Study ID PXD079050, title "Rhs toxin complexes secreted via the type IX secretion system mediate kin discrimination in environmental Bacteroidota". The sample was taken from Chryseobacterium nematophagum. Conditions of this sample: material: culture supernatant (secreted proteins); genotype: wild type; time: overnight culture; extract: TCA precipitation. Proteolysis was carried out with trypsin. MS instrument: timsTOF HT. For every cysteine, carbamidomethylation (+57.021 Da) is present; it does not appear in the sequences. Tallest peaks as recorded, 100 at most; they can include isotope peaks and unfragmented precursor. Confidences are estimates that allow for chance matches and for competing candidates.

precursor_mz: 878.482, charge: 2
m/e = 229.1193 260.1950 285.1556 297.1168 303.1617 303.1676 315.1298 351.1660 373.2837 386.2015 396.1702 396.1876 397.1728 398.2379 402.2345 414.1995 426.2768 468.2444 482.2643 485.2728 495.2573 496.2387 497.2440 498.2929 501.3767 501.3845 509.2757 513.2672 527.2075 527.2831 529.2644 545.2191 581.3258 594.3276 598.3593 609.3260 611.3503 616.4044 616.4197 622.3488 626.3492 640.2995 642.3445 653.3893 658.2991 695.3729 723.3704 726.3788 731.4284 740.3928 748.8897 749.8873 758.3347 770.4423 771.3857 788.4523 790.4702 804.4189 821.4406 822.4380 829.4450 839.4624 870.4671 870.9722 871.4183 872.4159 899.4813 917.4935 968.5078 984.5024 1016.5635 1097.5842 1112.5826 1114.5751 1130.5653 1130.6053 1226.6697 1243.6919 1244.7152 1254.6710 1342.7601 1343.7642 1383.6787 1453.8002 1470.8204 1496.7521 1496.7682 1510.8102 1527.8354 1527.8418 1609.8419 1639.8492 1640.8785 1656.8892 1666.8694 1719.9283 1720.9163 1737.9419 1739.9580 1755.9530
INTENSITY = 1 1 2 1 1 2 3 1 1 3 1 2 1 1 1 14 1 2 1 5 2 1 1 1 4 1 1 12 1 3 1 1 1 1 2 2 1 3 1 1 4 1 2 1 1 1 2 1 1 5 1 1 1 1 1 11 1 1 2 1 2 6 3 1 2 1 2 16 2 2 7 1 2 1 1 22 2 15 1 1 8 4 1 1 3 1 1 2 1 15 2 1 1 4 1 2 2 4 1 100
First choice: VEGQVINVEGN(+0.98)DKILK
Probability correct: 0.99
Also possible: none close
Chemical formula: C76H130N20O27; Backbone bonds with an ion: 15 of 15; Order not shown by the fragments: none
Ion assignments: 260.20 = y2, 373.28 = y3, 501.38 = y4, 616.40 = y5, 731.43 = y6, 788.45 = y7, 917.49 = y8, 1016.56 = y9, 1130.61 = y10, 1243.69 = y11, 622.35 = y11(2+), 1342.76 = y12, 1470.82 = y13, 1527.84 = y14, 1656.89 = y15, 229.12 = b2, 414.20 = b4, 513.27 = b5, 626.35 = b6, 740.39 = b7, 839.46 = b8, 968.51 = b9, 1383.68 = b13, 1496.75 = b14, 748.89 = b14(2+), 1609.84 = b15, 770.44 = y7-H2O, 899.48 = y8-H2O, 1226.67 = y11-NH3, 1453.80 = y13-NH3, 1510.81 = y14-NH3, 1639.85 = y15-NH3, 396.19 = b4-H2O, 495.26 = b5-H2O, 496.24 = b5-NH3, 609.33 = b6-NH3, 723.37 = b7-NH3, 386.20 = a4, 485.27 = a5, 598.36 = a6, 1755.95 = p, 285.16 = GQV internal, 315.13 = EGQ internal, 398.24 = GQVI internal, 497.24 = b5-NH3 iso1, 1343.76 = y12 iso1